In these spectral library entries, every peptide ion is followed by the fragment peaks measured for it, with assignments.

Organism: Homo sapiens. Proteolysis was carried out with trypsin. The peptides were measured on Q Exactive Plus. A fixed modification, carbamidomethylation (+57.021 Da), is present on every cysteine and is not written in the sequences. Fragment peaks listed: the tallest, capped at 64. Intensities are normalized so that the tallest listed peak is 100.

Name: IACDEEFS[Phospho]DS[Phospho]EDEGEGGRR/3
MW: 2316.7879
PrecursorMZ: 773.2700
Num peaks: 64
120.080 4 imm(F)
129.102 7
133.043 29 imm(C(cam))
136.062 32
152.056 19
157.133 36 a2
175.119 11 y1
185.055 6
185.128 20 b2
204.080 4
215.048 2
230.059 5
232.074 6
245.076 4
248.070 2
256.092 2
276.064 18
312.048 4
316.165 4 y6²⁺
330.057 8
345.159 8 b3
347.100 6 int. ACD
348.068 2
371.684 2 y7-H2O²⁺
374.118 4 int. DEE
380.687 18 y7²⁺
405.107 10 int. CDE
428.241 2 y4-NH3
438.201 4 y8²⁺
445.262 7 y4
502.725 4 y9²⁺
534.150 7 int. CDEE
537.232 24 y10-H3PO4²⁺
586.231 7
594.747 13 y11-H3PO4²⁺
629.258 29
631.325 12 y6
640.577 6
646.578 7
675.382 15
678.246 11 y12-H3PO4²⁺
693.786 8
702.790 74
742.353 9 y7-H2O
751.776 20 y13-H3PO4²⁺
758.306 33
760.367 22 y7
767.312 24
807.297 12
822.827 43
831.832 68
871.819 12
880.330 16
889.347 74
903.333 3
938.335 11 y16-H3PO4²⁺
960.352 38
969.362 100
995.877 12
1004.879 90
1013.880 4
1018.352 11 y17-H3PO4²⁺
1053.870 10 y18-H3PO4²⁺
1073.460 6 y10-H3PO4
Confidence: 0.99

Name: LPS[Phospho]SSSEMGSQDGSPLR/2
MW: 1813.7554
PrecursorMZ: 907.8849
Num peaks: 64
129.102 69
136.067 33
141.102 12
147.112 12
152.056 39
167.082 17
169.117 21
175.119 32 y1
183.149 16 a2
185.091 14
195.100 15
210.086 17
211.144 16 b2
215.139 9
222.124 10
226.143 24
240.134 23
244.165 33
251.150 11
254.113 9
264.134 10
280.165 9 b3-H3PO4
308.171 14
312.049 10
337.185 9
354.179 20
363.202 13
367.196 9 b4-H3PO4
378.141 11 b3
385.255 25 y3
414.213 32
424.256 21
522.231 14
529.309 69 y5
533.269 14
554.287 10
573.323 14
600.354 100
624.307 10
629.344 19
644.336 22 y6
646.314 14
710.429 22
713.439 23
744.825 29
756.401 15
783.378 34
788.735 11
789.068 21
802.457 22
849.888 14
854.416 34
859.413 33
916.448 89 y9
934.429 16
946.900 26
953.494 26
1047.488 54 y10
1048.548 48
1134.101 20
1176.537 27 y11
1263.564 38 y12
1437.624 18 y14
1534.643 35
Confidence: 0.98